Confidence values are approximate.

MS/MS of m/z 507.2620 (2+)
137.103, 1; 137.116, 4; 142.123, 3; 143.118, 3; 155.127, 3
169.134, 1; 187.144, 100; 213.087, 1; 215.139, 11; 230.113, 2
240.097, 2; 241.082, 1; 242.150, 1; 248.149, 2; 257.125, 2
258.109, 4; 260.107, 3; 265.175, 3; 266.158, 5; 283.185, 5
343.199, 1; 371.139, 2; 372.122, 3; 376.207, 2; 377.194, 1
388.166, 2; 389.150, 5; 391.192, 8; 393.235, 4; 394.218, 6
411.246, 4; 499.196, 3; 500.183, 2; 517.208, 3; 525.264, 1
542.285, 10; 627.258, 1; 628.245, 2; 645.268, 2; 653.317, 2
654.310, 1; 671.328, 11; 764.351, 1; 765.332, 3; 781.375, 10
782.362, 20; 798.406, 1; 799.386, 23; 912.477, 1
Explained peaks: 137.116 = y1-H2O; 155.127 = y1; 187.144 = a2; 215.139 = b2; 230.113 = internal QE-CO; 240.097 = internal QE-H2O; 242.150 = internal IQ; 257.125 = internal QQ; 258.109 = internal QE; 260.107 = internal MQ; 265.175 = y2-H2O; 266.158 = y2-NH3; 283.185 = y2; 343.199 = b3; 371.139 = internal QEM-H2O; 388.166 = internal MQQ; 389.150 = internal QEM; 391.192 = y6-H2O++; 393.235 = y3-H2O; 394.218 = y3-NH3; 411.246 = y3; 517.208 = internal QEMQ; 525.264 = y4-NH3; 542.285 = y4; 653.317 = y5-H2O; 671.328 = y5; 781.375 = y6-H2O; 782.362 = y6-NH3; 799.386 = y6; 912.477 = y7
Best candidate: TIQEMQQK[+8.0142], probability 99%
Chemical formula: C35[13C]6H72N10[15N]2O15S; Monoisotopic mass: 1012.5103 Da; Backbone bonds with an ion: 7 of 7; From protein: Alpha-actinin-4 (ACTN4, O43707); Location: 324-331; Neutral mass: 1012.509 Da; Order taken from the database: none

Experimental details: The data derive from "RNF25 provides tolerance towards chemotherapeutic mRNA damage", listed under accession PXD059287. Species: Homo sapiens. Recorded for this sample: strain: HAP1; material: cells; dose: 5 µM; time: 4 hours; extract: diGly (ubiquitin remnant) peptide enrichment. The proteins had been digested by trypsin. Fragmentation was carried out by HCD, with Q Exactive Plus as the instrument.